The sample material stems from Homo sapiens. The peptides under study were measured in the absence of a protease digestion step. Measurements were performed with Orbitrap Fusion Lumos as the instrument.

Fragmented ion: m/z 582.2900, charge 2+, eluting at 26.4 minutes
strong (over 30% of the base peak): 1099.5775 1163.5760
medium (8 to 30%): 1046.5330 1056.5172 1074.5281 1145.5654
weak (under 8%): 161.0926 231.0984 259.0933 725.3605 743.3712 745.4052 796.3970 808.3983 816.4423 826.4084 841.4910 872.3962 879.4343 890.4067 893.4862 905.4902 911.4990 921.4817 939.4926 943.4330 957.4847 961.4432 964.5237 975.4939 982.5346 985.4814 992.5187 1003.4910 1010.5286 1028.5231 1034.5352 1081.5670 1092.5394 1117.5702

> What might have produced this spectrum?
EEAREKM[Oxidation]LAA (99%)

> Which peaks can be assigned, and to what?
mz,ion
161.0926,y(2)+
231.0984,a(2)+
259.0933,b(2)+
725.3605,b(6)-H2O+
743.3712,b(6)+
816.4423,y(7)-H2O+
826.4084,b(7)-CH4SO+
841.4910,y(8)-CH4SO+
872.3962,b(7)-H2O+
890.4067,b(7)+
905.4902,y(8)+
939.4926,b(8)-CH4SO+
975.4939,a(8)+
985.4814,b(8)-H2O+
1003.4910,b(8)+
1010.5286,b(9)-CH4SO+
1034.5352,y(9)+
1046.5330,a(9)+
1056.5172,b(9)-H2O+
1074.5281,b(9)+
1163.5760,parent+

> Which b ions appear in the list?
b2, b6, b7, b8 and b9.

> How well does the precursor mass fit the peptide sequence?
The calculated m/z is 582.2899, so the error is +0.2 ppm.